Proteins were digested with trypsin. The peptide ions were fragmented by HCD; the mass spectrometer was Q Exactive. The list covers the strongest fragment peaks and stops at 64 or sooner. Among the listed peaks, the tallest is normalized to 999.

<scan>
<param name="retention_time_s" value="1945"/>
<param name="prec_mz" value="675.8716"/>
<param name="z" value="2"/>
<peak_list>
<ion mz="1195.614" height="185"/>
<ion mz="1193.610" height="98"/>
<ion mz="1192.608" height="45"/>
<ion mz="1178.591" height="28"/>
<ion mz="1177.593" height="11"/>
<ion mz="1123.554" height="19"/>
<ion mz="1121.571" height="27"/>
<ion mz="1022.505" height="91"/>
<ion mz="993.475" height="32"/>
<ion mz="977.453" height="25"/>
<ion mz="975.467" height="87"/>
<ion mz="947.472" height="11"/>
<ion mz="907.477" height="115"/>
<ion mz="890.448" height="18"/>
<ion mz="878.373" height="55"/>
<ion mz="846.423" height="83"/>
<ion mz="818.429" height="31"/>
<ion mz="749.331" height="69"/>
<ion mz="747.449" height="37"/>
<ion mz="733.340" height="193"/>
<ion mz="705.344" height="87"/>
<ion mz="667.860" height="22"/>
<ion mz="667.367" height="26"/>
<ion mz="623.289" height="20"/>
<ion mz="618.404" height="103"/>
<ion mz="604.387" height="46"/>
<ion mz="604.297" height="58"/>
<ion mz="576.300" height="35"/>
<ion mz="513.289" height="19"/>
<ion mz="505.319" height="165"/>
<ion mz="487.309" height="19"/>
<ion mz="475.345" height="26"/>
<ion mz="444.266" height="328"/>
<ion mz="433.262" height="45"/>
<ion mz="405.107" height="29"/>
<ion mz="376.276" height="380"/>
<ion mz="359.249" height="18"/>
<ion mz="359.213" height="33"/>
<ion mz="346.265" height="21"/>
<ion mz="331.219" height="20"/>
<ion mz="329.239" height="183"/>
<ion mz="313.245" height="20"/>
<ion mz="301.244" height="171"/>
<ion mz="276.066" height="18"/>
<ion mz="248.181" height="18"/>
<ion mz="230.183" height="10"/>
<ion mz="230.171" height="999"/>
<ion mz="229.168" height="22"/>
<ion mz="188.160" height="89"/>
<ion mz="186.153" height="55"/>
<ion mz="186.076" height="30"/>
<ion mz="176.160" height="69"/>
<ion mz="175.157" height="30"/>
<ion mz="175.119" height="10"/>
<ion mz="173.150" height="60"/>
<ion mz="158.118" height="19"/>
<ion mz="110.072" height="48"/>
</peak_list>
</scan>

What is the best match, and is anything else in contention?
[+229.1629]-VDC[+57.0215]EIEK[+229.1629]
Estimated probability: 0.99

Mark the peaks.
230.171 -> cleaved tag | 276.066 -> int(DC[+57.0215]) | 301.244 -> a1 | 329.239 -> b1 | 359.249 -> y1-NH3 | 376.276 -> y1 | 405.107 -> int(DC[+57.0215]E) | 444.266 -> b2 | 487.309 -> y2-H2O | 505.319 -> y2 | 576.300 -> a3 | 604.297 -> b3 | 618.404 -> y3 | 705.344 -> a4 | 733.340 -> b4 | 747.449 -> y4 | 818.429 -> a5 | 846.423 -> b5 | 890.448 -> y5-NH3 | 907.477 -> y5 | 947.472 -> a6 | 975.467 -> b6 | 1022.505 -> y6

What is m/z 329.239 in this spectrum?
The peak at m/z 329.239 is b1: the first residue (V), charge 1+.

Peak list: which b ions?
b1, b2, b3, b4, b5 and b6.

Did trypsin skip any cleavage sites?
None present.

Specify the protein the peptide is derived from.
Collagen alpha-6(VI) chain (Col6a6, Q8C6K9), residues 991 to 997.